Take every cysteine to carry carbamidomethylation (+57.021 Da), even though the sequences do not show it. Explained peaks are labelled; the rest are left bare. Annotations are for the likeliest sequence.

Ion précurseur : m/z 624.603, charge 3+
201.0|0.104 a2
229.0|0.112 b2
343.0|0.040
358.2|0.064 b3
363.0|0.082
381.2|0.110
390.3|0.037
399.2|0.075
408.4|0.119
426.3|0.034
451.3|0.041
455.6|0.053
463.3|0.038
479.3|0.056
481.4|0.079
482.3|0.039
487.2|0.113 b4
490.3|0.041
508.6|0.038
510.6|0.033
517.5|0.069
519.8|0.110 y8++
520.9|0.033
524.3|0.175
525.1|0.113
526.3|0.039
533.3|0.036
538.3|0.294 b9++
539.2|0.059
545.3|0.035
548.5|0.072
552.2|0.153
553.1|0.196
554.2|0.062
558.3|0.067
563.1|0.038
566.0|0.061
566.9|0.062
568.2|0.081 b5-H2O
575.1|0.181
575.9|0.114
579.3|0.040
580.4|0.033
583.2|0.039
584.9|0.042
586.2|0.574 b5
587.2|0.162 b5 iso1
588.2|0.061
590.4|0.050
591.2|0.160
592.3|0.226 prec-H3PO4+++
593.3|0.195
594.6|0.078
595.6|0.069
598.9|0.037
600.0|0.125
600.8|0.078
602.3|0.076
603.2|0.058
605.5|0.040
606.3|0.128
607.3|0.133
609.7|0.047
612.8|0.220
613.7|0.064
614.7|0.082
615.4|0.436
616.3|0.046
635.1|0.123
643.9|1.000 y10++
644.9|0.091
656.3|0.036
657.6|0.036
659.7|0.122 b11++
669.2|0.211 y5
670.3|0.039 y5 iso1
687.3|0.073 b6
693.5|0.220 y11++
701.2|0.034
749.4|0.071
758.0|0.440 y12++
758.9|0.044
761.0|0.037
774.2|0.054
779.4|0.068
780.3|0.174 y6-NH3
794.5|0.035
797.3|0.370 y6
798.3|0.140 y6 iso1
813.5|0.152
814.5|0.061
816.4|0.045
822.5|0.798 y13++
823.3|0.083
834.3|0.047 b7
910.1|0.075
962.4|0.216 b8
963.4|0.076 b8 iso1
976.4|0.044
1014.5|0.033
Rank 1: DLEEVTM(+15.99)QLQDT(+79.97)PEK
Confidence in the match: 0.99
Elemental formula: C74H123N18O34PS
Share of listed intensity explained: 49%
Protein match: Gamma-aminobutyric acid type B receptor subunit 2 (Gabbr2, Q80T41)
Position in protein: 807-821
Taxon: Mus musculus
Neutral mass: 1870.787 Da
Order taken from the database: D1-L2, T12-K15

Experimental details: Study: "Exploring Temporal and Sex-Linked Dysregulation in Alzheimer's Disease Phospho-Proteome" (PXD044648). Derived from Mus musculus. Hippocampus lysed in 2% SDS with protease/phosphatase inhibitors, FASP digestion with LysC/trypsin, C18 desalting, TiO2 phosphopeptide enrichment; 300 ng injected, randomized; NanoAcquity UPLC with Orbitrap Elite LC-MS/MS. Experimental condition: material: hippocampus; time: 9 months of age; extract: TiO2-enriched phosphopeptides. Proteins were subjected to digestion with trypsin. MS instrument: LTQ Orbitrap Elite | fragmentation: CID. Low-resolution MS/MS; allow 0.5 m/z on fragment masses.